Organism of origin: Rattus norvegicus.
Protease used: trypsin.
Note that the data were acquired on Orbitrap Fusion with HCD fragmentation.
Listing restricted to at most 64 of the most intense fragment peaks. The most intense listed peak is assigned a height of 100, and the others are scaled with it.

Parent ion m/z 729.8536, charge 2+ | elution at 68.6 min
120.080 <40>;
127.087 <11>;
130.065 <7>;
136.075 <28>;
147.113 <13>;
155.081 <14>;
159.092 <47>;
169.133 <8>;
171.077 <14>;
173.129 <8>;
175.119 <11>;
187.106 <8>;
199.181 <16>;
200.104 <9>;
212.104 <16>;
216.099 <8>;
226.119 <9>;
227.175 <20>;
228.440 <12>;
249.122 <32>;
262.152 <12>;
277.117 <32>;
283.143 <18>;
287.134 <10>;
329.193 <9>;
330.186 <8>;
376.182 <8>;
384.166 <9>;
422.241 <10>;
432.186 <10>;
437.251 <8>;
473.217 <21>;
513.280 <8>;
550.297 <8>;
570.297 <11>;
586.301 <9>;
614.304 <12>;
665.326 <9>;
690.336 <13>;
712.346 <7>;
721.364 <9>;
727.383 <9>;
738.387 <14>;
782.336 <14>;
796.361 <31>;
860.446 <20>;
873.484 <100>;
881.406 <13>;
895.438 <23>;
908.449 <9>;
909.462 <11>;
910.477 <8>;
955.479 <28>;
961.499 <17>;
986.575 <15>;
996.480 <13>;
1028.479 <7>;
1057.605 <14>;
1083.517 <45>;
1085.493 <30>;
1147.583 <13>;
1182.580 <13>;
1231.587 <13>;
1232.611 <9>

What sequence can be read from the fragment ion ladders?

For the precursor at m/z 729.8536 in charge state 2+, the neutral mass is 1457.693 Da.

The y series goes from the C-terminus, and its starting value is water plus a proton (19.018):
y1 147.113: +128.095 = K
y3 422.241: +275.128 = maybe F + Q, or K + M(+15.99); order not shown
y4 550.297: +128.056 = Q
y5 665.326: +115.029 = D
y6 796.361: +131.035 = M
y7 895.438: +99.077 = V
y8 996.480: +101.042 = T
y9 1083.517: +87.037 = S
y10 1182.580: +99.063 = V
Mass difference, last y ion to MH+: 276.12 = maybe E + F; order not shown

b ladder from the N-terminus, baseline proton = 1.007:
b2 277.117: +276.110 = maybe E + F; order not shown
b3 376.182: +99.065 = V

Partial sequence: (276.110 Da)VSTVMDQ(275.128 Da)K.

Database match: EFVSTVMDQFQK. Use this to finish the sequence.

EF weighs 276.111, for the gap of 276.110.
FQ weighs 275.127, for the gap of 275.128.
Total: 1457.686 Da calculated, 1457.693 Da from the precursor.

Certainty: 99%
Fragment assignments: 120.080 is imm F, 147.113 is y1, 249.122 is a2, 277.117 is b2, 376.182 is b3, 422.241 is y3, 550.297 is y4, 665.326 is y5, 796.361 is y6, 895.438 is y7, 996.480 is y8, 1083.517 is y9, 1182.580 is y10